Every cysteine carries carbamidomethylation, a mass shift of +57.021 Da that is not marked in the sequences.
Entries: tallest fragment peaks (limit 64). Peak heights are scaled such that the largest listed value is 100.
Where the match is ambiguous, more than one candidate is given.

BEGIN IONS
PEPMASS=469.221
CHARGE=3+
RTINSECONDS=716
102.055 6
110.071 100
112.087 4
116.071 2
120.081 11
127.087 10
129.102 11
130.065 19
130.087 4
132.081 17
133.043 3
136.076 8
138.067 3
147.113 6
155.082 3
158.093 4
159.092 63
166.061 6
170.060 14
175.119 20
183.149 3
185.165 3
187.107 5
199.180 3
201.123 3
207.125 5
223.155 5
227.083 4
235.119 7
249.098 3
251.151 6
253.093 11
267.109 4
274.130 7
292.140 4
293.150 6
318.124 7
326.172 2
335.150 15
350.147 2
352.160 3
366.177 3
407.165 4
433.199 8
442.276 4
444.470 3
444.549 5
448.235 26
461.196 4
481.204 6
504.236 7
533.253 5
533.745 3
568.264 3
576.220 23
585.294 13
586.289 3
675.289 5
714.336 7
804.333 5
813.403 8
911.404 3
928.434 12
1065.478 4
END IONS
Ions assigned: 110.071 is H immonium; 159.092 is W immonium; 448.235 is y(3); 175.119 is y(1); 335.150 is y(2); 585.294 is y(4); 928.434 is y(7); 253.093 is int. HD; 127.087 is int. GP-CO; 813.403 is y(6); 318.124 is y(2)-NH3; 235.119 is int. PH; 714.336 is y(5); 102.055 is E immonium; 481.204 is int. HDVE; 293.150 is y(4)++; 251.151 is int. HL; 223.155 is int. HL-CO; 533.253 is y(8)++; 207.125 is int. PH-CO; 267.109 is int. EH; 112.087 is R-NH3 immonium; 292.140 is int. GPH; 158.093 is y(1)-NH3; 407.165 is int. GPHD; 155.082 is int. GP; 366.177 is int. VEH; 911.404 is y(7)-NH3; 133.043 is C(cam) immonium; 249.098 is int. EH-H2O; 352.160 is int. HDV; 568.264 is y(4)-NH3; 350.147 is int. PHD
Suggested sequence: WGPHDVEHLCR
Confidence in the match: 0.99
Other possibilities: nothing close
Matched intensity: 65%
Bonds covered: 8 of 10
Order taken from the database: W1-P3

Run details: The study's record names Rattus norvegicus and Clonorchis sinensis. Proteins in urea lysis buffer were acetone precipitated, reduced, alkylated and trypsin digested, then desalted on Strata X SPE. NanoLC (EASY-nLC 1000, C18) coupled to an LTQ Orbitrap Elite, data-dependent top-20 HCD. Experimental condition: time: adult stage. Proteolytic enzyme: trypsin. Spectra from LTQ Orbitrap Elite.